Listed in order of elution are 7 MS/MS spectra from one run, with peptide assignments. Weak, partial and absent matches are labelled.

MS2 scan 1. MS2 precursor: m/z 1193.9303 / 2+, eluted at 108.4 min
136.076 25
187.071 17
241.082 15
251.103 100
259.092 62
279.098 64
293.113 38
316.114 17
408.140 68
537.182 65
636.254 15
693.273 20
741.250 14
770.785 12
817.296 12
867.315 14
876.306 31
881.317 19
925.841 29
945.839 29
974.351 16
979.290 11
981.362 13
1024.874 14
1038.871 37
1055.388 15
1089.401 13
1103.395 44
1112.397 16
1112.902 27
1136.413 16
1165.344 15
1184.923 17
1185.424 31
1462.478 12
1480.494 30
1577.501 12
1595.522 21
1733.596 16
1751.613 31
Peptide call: unassigned

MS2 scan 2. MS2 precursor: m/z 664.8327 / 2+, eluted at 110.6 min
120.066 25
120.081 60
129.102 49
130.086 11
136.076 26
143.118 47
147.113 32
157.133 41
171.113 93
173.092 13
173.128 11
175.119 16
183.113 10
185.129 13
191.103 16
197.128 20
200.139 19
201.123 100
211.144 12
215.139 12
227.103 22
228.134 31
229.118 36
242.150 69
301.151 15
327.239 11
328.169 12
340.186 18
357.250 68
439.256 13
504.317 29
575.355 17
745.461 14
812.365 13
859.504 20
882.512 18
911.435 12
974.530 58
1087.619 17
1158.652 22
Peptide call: DIEDPEIVVQAT (0.90)
Modifications: none
Monoisotopic mass: 1327.6507 Da
Organism: Homo sapiens
Residues the ladder does not order: D1-I2, E3-I7, V9-Q10
Ions assigned: {"120.066": "y1", "173.092": "y2-H2O", "191.103": "y2", "201.123": "a2", "229.118": "b2", "301.151": "y3-H2O", "340.186": "PEI internal", "439.256": "PEIV internal", "812.365": "b7", "911.435": "b8"}

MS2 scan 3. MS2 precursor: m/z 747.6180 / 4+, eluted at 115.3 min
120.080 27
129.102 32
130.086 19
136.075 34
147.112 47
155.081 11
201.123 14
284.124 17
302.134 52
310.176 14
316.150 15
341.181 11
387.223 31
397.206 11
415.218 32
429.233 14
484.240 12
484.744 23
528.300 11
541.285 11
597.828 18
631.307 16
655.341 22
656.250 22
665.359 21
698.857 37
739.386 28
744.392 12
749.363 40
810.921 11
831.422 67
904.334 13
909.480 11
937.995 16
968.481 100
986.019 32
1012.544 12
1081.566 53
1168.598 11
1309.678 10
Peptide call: TM[+15.9949]PAEGADDIPGPVTW[+3.9949]EPRPENSIFLK (0.35)
Ions assigned: {"120.080": "immonium F", "129.102": "y1-H2O", "130.086": "y1-NH3", "147.112": "y1", "665.359": "y11++", "810.921": "y13++", "904.334": "b9", "986.019": "y17++"}

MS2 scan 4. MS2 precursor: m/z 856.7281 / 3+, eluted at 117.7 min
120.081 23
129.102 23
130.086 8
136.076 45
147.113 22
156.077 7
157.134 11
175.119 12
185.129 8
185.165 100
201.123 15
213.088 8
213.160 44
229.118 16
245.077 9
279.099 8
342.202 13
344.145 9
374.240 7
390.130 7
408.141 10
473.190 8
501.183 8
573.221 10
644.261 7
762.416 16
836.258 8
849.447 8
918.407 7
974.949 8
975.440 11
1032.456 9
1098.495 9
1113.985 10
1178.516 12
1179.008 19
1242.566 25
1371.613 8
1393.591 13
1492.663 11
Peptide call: LVEYDIDEVVYDEDSPYQNIK with a sodium ion in place of a proton (+21.982 Da); the site is not settled (0.90)
Organism: Homo sapiens
Ions assigned: {"129.102": "y1-H2O", "130.086": "y1-NH3", "136.076": "immonium Y", "147.113": "y1", "185.165": "a2", "201.123": "VE-CO internal", "213.160": "b2", "229.118": "VE internal", "245.077": "DE internal", "279.099": "YD internal", "342.202": "b3", "344.145": "DID internal", "374.240": "y3", "390.130": "EYD-H2O internal", "408.141": "EYD internal", "473.190": "DIDE internal", "762.416": "y6", "849.447": "y7", "918.407": "y15++", "974.949": "y16++", "1032.456": "y17++", "1113.985": "y18++", "1178.516": "y19++", "1179.008": "y19++ isotope", "1393.591": "y11", "1492.663": "y12"}

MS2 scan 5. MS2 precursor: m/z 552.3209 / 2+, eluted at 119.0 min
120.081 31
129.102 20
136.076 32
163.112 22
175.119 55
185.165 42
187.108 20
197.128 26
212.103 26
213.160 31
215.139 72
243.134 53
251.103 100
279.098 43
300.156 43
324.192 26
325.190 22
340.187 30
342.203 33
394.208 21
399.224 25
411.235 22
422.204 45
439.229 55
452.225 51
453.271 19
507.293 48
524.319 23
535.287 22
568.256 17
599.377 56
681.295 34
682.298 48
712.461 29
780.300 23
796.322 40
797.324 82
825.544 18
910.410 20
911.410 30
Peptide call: DYILPELLK (0.70)
Ions assigned: {"129.102": "y1-H2O", "136.076": "immonium Y", "251.103": "a2", "279.098": "b2", "599.377": "y5", "712.461": "y6", "825.544": "y7"}

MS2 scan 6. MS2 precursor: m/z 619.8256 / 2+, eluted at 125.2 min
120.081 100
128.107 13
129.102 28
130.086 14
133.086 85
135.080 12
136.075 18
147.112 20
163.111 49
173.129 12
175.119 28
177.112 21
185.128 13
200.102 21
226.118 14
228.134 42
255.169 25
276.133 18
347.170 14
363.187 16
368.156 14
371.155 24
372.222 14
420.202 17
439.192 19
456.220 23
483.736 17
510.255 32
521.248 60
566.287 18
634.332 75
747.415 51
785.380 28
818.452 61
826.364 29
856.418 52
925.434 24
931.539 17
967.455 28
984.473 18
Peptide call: [+42.0106]-LVQAFQFTDK (0.75)
Ions assigned: {"120.081": "immonium F", "128.107": "a1", "129.102": "y1-H2O", "130.086": "y1-NH3", "147.112": "y1", "255.169": "b2", "347.170": "QAF internal", "363.187": "y3", "420.202": "y7-NH3++", "483.736": "y8-H2O++", "510.255": "y4", "785.380": "y6", "856.418": "y7", "967.455": "y8-NH3", "984.473": "y8"}

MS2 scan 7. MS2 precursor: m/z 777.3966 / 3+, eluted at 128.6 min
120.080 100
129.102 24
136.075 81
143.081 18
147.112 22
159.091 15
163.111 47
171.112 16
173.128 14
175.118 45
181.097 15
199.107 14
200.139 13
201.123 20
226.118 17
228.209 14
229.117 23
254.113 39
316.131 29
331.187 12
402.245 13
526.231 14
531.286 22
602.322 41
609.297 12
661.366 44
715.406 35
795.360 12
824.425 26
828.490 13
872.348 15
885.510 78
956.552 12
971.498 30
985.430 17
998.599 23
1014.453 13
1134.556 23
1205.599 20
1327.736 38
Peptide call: [+42.0106]-TQTSDPAM[+15.9949]LPTMIGLLAEAGVR (0.40)
Ions assigned: {"175.118": "y1", "254.113": "b2-H2O", "316.131": "PAM[+15.9949] internal", "402.245": "y4", "531.286": "y5", "602.322": "y6", "715.406": "y7", "828.490": "y8", "872.348": "b8-H2O", "885.510": "y9", "985.430": "b9-H2O", "998.599": "y10", "1327.736": "y13"}

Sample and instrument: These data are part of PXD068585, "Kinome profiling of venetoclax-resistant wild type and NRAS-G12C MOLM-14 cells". Sample from Homo sapiens. Cell lysates (1 mg protein) enriched on multiplexed kinase inhibitor beads, eluted, reduced/alkylated, trypsin digested, C18 desalted; 120-min C18 nanoLC gradient, Orbitrap DDA (HCD, 20 dependent scans). Sample details: strain: MOLM-14; material: cells; genotype: NRAS G12C; extract: multiplexed kinase inhibitor bead enrichment. Protein digestion was performed with trypsin. Mass spectrometer Q Exactive HF, fragmentation HCD.